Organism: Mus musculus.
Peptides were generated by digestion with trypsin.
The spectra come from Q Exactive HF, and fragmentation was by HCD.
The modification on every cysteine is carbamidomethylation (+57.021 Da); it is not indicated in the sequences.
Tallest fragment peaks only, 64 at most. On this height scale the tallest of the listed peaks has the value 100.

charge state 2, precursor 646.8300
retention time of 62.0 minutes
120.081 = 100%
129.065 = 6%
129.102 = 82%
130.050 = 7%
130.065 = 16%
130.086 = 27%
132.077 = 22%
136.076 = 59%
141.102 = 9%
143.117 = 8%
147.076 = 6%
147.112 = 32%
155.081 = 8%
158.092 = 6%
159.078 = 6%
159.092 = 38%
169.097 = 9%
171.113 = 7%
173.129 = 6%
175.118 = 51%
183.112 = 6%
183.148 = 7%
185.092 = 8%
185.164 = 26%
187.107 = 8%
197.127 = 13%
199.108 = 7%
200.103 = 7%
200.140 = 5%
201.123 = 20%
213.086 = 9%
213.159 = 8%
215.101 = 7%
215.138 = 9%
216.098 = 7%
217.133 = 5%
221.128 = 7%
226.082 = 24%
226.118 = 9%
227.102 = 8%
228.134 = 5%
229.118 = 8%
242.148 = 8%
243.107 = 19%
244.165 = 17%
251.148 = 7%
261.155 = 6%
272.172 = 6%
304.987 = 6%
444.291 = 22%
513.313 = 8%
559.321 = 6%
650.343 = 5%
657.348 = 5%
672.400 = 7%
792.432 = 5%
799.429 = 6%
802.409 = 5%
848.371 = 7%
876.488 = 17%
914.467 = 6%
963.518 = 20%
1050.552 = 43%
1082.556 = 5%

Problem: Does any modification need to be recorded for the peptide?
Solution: The answer is no.

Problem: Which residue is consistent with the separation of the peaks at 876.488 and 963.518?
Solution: The difference is 87.030, which corresponds to serine (S), residue mass 87.032.

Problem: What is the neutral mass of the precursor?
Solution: A neutral mass of 1291.645 Da follows from (m/z − 1.00728) × 2.

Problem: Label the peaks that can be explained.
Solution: imm(F) = 120.081, y1-17 = 158.092, y1 = 175.118, b2-17 = 226.082, b2 = 243.107, y4 = 444.291, y5 = 559.321, y6 = 672.400, y8 = 876.488, y9 = 963.518, y10 = 1050.552

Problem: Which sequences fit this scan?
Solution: {"NQSSGFLDVGLR": "almost certain"}

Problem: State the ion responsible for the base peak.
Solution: The ion observed at m/z 120.081 is imm(F). It represents the immonium ion of phenylalanine.

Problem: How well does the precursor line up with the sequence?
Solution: The m/z calculates to 646.8333, so the error is -5.1 ppm.